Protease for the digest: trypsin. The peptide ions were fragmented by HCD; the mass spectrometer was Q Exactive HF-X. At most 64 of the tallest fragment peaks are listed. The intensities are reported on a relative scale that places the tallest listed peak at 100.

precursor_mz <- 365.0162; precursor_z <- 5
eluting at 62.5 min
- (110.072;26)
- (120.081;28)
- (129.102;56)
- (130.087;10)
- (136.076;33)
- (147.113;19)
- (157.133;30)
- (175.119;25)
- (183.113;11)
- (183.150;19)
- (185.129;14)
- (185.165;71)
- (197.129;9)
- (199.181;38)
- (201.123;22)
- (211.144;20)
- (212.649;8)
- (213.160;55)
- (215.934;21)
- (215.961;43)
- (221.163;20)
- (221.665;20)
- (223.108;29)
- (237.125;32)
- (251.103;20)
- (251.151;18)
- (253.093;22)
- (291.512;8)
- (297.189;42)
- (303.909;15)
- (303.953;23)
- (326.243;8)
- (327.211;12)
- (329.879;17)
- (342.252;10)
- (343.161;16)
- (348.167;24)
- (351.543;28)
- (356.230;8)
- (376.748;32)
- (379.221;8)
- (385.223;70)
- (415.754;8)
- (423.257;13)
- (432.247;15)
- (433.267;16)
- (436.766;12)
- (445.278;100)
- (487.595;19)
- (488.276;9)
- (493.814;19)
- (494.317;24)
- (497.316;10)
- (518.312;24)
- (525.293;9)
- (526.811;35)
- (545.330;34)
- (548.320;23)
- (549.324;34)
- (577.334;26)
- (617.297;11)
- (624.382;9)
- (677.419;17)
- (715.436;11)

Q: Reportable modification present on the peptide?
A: No, there is none to report.

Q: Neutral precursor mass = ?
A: M = (m/z − 1.00728) × 5 = 1820.045 Da.

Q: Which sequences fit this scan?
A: LVINDLTYHVRPPKR 0.99

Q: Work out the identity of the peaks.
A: y1 at 175.119, y4 at 497.316, y5(2+) at 327.211, y6(2+) at 376.748, y7(2+) at 445.278, y7(3+) at 297.189, y8(2+) at 526.811, y8(3+) at 351.543, y9(2+) at 577.334, y9(3+) at 385.223, b2 at 213.160, b3 at 326.243, y7-NH3(2+) at 436.766, b4-NH3 at 423.257, a2 at 185.165, int. IND at 343.161, immonium H at 110.072, immonium Y at 136.076

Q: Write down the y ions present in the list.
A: y1, y4, y5, y6, y7, y8 and y9.